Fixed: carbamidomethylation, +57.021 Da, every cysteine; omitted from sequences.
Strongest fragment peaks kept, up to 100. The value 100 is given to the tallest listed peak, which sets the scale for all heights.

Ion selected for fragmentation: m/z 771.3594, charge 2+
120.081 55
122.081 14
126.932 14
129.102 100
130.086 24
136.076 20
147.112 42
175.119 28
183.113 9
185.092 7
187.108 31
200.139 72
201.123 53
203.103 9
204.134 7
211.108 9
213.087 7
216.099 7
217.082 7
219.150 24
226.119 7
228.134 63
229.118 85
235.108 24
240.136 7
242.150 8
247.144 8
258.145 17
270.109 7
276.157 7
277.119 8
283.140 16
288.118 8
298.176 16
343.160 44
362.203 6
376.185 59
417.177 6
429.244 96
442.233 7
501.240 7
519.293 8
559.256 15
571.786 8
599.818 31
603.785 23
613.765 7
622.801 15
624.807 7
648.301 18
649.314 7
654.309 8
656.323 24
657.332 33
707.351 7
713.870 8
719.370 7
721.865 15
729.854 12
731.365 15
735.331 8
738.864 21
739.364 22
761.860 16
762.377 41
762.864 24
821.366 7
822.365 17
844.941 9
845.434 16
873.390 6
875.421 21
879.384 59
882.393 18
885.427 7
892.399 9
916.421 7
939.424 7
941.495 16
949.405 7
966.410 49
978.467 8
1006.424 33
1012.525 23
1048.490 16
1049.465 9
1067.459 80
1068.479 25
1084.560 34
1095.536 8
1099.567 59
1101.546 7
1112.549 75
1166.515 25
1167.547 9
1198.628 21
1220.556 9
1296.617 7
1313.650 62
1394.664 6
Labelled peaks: [(129.102, "y1-H2O"), (229.118, "b2"), (1067.459, "y11"), (376.185, "b3"), (879.384, "y9"), (120.081, "imm F"), (201.123, "a2"), (966.410, "y10"), (147.112, "y1"), (187.108, "y2-NH3"), (1166.515, "y12"), (130.086, "y1-NH3"), (648.301, "y6"), (822.365, "y8"), (211.108, "b2-H2O"), (1049.465, "y11-H2O"), (735.331, "y7"), (204.134, "y2")]
Likeliest peptide: VEFVTSGSSNNDTGK 0.99
Modifications: none; Elemental formula: C63H100N18O27; Monoisotopic mass: 1540.7005 Da; Error: +2.4 ppm; Intensity explained: 33%; Backbone bonds with an ion: 10 of 14; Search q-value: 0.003; Observed mass: 1540.704 Da; Order not shown by the fragments: V1-E2, N10-T13

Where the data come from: Digest: trypsin. Fragmentation technique: HCD.